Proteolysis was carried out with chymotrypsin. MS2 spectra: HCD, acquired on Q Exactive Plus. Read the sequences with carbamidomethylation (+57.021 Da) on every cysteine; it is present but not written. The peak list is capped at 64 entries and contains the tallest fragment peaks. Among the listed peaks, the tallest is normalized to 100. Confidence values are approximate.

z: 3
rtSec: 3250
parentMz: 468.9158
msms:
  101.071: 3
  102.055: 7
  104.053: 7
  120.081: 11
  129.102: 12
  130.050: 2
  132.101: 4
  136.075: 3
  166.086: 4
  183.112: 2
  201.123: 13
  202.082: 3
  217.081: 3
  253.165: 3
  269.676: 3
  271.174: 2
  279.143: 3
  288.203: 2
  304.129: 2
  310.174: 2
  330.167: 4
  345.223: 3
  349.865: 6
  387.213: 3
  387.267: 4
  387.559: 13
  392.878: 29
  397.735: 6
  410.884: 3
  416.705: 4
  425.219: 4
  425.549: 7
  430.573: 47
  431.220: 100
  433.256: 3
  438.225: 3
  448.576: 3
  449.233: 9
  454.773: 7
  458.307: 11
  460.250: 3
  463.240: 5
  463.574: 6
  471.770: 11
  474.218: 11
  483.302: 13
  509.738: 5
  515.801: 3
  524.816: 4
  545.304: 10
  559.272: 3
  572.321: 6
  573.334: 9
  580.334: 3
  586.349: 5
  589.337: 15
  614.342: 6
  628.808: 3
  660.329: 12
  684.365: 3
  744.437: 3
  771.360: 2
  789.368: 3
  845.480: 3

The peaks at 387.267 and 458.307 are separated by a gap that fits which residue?
The difference is 71.040, which corresponds to alanine (A), residue mass 71.037.

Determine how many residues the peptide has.
Residues: 11.

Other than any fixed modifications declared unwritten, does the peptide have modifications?
No, none to report.

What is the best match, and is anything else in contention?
{"DERRFQDAVRL": "99%"}

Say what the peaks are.
immonium Q = 101.07; immonium E = 102.06; immonium F = 120.08; y1 = 132.10; a2 = 217.08; y2-NH3 = 271.17; b4(2+) = 279.14; y2 = 288.20; y3 = 387.27; y9(3+) = 387.56; b6(2+) = 416.71; y10(3+) = 430.57; y4 = 458.31; prec-NH3(3+) = 463.24; prec-NH3(3+) isotope = 463.57; b7(2+) = 474.22; b8(2+) = 509.74; b9(2+) = 559.27; y9-NH3(2+) = 572.32; y5 = 573.33; b10-NH3(2+) = 628.81; y6-NH3 = 684.37